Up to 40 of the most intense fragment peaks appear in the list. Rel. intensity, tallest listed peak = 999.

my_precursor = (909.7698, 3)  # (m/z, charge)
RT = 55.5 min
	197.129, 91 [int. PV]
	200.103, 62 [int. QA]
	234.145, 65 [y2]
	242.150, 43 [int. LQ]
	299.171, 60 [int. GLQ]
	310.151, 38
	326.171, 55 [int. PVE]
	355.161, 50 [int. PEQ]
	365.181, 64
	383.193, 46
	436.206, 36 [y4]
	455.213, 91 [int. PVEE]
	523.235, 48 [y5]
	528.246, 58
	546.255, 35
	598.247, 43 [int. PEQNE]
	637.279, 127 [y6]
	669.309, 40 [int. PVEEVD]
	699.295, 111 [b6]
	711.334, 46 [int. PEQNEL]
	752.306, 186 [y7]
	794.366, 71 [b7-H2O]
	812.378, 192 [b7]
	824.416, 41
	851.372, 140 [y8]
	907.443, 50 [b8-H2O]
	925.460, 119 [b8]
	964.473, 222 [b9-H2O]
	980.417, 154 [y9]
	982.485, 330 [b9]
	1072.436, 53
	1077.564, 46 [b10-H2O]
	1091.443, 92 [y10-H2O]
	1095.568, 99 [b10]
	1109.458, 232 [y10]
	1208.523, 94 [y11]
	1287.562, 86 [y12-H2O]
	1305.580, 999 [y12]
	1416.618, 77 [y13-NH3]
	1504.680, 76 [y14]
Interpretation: TPEQNELLGLQAQPVEEVDNSSDSK (99%)
Modifications: none
Precursor error: -0.3 ppm
Share of listed intensity explained: 93%
Cleavages seen: 16 of 24
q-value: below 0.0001
From protein: Putative zinc finger protein (A0A3Q0KMC4)
Location: 193-217
Measured neutral mass: 2726.288 Da
Order not fixed by the main ion series: T1-E6, A12-Q13, S22-D23, S24-K25

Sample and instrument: Sample species: Schistosoma mansoni. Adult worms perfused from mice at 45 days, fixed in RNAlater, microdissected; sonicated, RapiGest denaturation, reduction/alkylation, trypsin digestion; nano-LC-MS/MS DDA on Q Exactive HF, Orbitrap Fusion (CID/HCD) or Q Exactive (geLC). Proteolysis: trypsin.